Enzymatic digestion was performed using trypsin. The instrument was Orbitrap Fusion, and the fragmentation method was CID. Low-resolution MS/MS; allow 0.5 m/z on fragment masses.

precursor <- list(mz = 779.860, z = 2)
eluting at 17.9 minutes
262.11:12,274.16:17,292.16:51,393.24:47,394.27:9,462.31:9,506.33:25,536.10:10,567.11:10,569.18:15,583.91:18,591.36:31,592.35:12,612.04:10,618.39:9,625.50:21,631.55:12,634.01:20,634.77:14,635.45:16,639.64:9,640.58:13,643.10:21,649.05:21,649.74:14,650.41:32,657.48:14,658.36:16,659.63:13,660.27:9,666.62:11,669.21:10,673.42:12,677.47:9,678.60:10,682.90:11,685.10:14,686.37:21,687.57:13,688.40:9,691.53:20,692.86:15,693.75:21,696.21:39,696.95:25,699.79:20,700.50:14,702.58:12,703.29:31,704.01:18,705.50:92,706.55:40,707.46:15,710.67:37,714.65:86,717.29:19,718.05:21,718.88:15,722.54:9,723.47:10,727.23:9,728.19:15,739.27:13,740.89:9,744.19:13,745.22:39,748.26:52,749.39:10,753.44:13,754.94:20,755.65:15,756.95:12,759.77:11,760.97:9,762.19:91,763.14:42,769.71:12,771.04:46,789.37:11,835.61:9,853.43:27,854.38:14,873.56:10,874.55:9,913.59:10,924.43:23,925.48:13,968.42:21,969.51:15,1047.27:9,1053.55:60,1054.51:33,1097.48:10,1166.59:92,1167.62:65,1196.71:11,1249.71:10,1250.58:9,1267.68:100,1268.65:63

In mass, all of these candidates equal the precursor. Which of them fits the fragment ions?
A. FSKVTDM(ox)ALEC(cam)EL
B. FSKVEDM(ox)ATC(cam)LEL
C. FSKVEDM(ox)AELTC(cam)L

C
Ion types: b and y; matched: 7 for A, 11 for B and 18 for C.

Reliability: very high
Fragment matches: {"y2-18": 274.16, "y2": 292.16, "y3": 393.24, "y3 iso1": 394.27, "b4": 462.31, "y4": 506.33, "b5": 591.36, "b5 iso1": 592.35, "y5": 635.45, "prec-18^2": 771.04, "y7 or b7": 853.43, "b8": 924.43, "b8 iso1": 925.48, "y8": 968.42, "y8 iso1": 969.51, "b9": 1053.55, "b9 iso1": 1054.51, "y9": 1097.48, "b10": 1166.59, "b10 iso1": 1167.62, "y10": 1196.71, "b11": 1267.68, "b11 iso1": 1268.65}